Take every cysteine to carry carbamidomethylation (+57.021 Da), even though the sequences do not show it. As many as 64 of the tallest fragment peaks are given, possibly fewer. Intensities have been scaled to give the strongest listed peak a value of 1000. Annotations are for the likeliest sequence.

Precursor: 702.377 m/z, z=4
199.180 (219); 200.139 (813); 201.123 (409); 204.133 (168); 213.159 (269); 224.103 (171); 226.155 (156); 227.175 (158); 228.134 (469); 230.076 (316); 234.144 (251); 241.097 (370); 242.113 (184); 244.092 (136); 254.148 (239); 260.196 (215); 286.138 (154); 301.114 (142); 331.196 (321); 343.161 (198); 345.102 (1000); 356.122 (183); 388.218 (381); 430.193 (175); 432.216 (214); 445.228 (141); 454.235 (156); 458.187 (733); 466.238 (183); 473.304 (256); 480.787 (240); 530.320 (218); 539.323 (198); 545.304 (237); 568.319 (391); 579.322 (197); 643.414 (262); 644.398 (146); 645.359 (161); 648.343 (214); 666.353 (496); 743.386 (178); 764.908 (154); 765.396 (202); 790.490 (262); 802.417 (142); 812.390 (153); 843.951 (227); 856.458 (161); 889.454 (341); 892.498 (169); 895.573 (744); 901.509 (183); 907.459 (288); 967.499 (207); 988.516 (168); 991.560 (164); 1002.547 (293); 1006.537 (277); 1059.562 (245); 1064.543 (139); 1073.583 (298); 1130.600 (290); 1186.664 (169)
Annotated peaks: nothing assigned
Sequence: unknown
Observed mass: 2805.479 Da

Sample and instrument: Source organism: Phaeodactylum tricornutum. Sample details: material: cells. The peptides come from proteins digested with trypsin. Mass spectrometer: Q Exactive Plus.